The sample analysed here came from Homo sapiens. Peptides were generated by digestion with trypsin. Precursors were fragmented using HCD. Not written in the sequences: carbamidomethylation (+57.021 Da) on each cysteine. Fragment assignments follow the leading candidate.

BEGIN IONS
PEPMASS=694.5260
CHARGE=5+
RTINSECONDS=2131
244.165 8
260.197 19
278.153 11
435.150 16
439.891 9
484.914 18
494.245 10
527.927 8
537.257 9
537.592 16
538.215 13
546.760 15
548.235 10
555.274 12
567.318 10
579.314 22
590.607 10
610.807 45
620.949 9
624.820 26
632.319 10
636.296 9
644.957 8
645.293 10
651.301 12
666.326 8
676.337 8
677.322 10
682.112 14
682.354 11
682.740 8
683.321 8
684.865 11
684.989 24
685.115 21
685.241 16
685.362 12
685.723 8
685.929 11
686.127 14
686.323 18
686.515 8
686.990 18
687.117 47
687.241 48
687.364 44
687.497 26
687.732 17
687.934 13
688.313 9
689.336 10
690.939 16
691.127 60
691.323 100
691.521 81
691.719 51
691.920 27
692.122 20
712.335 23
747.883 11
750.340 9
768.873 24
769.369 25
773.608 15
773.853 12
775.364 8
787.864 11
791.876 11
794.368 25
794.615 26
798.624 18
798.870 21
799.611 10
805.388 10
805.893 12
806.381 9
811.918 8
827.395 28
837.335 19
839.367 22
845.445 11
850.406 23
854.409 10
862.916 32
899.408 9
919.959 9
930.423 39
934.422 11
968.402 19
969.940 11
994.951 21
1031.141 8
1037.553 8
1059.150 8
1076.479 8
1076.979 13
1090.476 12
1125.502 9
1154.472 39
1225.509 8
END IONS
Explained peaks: 278.153 y2 | 439.891 b11^3 | 494.245 b12^3 | 537.257 b13^3 | 537.592 b13^3 iso1 | 546.760 b9^2 | 555.274 y10-17^2 | 590.607 b14^3 | 610.807 b10^2 | 632.319 y11^2 | 644.957 b15^3 | 645.293 b15^3 iso1 | 682.354 b5 | 691.127 prec-17^5 | 691.323 prec-17^5 iso1 | 691.521 prec-17^5 iso2 | 691.719 prec-17^5 iso3 | 712.335 y12^2 | 750.340 y18^3 | 768.873 y13^2 | 769.369 y13^2 iso1 | 805.388 b13^2 | 805.893 b13^2 iso1 | 850.406 y14^2 | 930.423 y15^2 | 994.951 y16^2 | 1059.150 y26^3 | 1076.479 y17^2 | 1076.979 y17^2 iso1
Possible sequences:
  RHMRTHSGEKPYECYICHARFTQSGTMK	0.90
Modified residues: only the fixed ones; Molecular formula: C146H226N48O43S4; Calculated mass: 3467.5856 Da; Source protein: Transcriptional repressor CTCF (CTCF, P49711); Protein positions: 396-423; Organism: Homo sapiens; Precursor neutral mass: 3467.594 Da